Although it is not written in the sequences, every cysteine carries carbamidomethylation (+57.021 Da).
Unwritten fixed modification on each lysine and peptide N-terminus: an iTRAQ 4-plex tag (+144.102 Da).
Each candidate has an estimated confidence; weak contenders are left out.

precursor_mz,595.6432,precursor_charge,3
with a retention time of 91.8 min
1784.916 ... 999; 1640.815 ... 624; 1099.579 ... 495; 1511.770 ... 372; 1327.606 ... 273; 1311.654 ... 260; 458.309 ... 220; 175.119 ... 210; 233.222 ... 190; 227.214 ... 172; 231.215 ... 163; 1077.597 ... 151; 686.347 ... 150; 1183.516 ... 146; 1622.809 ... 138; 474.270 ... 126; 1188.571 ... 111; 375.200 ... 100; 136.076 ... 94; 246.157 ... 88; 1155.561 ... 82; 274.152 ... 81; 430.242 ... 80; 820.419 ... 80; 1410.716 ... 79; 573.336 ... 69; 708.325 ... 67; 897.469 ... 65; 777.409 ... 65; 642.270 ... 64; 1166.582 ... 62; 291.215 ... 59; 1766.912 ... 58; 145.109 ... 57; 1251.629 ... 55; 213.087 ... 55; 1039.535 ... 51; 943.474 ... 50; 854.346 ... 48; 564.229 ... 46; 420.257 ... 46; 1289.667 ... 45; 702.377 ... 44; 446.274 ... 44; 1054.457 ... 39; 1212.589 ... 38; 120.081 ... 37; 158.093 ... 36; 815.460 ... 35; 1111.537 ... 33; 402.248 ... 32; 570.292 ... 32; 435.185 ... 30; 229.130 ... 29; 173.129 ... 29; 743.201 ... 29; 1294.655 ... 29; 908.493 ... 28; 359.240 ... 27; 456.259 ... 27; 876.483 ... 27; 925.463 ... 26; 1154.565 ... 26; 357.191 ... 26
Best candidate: ETVPDYVIEDVLAR with a sodium ion in place of a proton (+21.982 Da); the site is not settled
Match confidence: 0.90
Measured neutral mass: 1783.908 Da
Fragment ions:
mz,ion
136.076,Imm-Y
145.109,whole tag
158.093,y1-NH3
175.119,y1
229.130,y2-NH3
246.157,y2
274.152,b1
357.191,b2-H2O
359.240,y3
375.200,b2
435.185,internal-TVPD[Cation:Na]
446.274,a3
456.259,b3-H2O
458.309,y4
474.270,b3
573.336,y5
702.377,y6
708.325,b5
815.460,y7
1077.597,y9
1212.589,b9
1311.654,y11
1327.606,b10
1410.716,y12
1511.770,y13
1784.916,parent

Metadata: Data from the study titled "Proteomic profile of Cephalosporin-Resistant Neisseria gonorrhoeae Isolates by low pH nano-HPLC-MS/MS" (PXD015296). The sample was taken from Neisseria gonorrhoeae. Experimental condition: material: cells; medium: GC agar; time: 20 h growth; extract: whole-cell lysate, tryptic peptides; itraq channels: reference strain ATCC 49226 (114) and three cephalosporin-resistant clinical isolates (115, 116, 117). Proteolytic enzyme: trypsin. Analysis was carried out on Q Exactive.